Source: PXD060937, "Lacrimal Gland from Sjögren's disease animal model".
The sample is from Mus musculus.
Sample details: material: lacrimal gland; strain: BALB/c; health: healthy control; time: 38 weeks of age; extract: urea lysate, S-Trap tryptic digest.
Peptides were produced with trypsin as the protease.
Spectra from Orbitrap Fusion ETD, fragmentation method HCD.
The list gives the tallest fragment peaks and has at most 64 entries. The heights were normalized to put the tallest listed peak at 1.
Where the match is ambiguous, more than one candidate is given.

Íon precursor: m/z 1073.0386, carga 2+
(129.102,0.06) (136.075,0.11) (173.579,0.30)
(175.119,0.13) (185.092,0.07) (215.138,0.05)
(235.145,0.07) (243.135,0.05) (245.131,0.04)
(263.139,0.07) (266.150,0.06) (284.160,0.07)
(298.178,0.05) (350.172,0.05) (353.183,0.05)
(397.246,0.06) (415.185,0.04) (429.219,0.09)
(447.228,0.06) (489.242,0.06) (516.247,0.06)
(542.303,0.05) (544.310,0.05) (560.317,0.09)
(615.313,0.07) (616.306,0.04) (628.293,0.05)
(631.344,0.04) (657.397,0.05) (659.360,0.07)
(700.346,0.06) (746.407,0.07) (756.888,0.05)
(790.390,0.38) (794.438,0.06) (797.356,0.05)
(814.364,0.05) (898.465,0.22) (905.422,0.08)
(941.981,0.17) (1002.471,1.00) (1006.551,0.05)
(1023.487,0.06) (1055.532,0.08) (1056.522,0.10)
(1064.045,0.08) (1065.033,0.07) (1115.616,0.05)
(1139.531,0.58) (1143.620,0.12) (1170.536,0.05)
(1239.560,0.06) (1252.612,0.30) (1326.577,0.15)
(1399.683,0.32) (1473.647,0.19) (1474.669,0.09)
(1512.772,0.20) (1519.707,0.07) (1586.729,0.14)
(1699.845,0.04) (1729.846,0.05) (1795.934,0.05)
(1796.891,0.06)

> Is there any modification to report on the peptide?
No reportable modification.

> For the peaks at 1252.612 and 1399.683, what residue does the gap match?
Between the peaks lies a gap of 147.071, matching phenylalanine (F), for which the residue mass is 147.068.

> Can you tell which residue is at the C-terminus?
Arginine, symbol R.

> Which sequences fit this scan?
VYSPSVLFLHPDMGIGGAER
Match probability: 99%

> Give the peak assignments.
136.075  immonium Y
175.119  y1
185.092  internal-SP
235.145  a2
245.131  b2-18
263.139  b2
266.150  internal-PSV-18
284.160  internal-PSV
350.172  b3
397.246  internal-PSVL
429.219  b4-18
447.228  b4
489.242  y5
516.247  b5-18
615.313  b6-18
657.397  internal-PSVLFL
700.346  y13^2
746.407  b7
756.888  y14^2
790.390  y8
898.465  y17^2
905.422  y9
941.981  y18^2
1002.471  y10
1064.045  precursor-18^2
1139.531  y11
1143.620  b10
1252.612  y12
1399.683  y13
1512.772  y14
1795.934  y17